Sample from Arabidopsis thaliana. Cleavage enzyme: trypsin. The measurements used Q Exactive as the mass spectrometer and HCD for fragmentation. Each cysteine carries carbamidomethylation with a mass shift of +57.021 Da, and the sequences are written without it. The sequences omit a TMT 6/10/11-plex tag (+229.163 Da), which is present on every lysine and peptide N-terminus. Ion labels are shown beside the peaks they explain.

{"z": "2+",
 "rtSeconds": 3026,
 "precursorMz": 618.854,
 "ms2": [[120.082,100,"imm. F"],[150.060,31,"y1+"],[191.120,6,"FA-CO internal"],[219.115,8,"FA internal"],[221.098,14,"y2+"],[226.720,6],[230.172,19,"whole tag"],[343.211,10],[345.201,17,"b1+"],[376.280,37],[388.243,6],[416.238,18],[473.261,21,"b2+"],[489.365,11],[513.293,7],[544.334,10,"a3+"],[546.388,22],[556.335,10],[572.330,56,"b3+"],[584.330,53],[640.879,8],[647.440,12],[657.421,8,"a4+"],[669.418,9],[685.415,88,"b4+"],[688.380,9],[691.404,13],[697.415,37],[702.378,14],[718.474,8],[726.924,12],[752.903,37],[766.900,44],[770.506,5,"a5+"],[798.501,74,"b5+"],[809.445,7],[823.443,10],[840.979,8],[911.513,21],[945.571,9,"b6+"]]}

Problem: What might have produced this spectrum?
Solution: DQVLLFAAM, probability 99%

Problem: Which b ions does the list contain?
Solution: b1, b2, b3, b4, b5 and b6.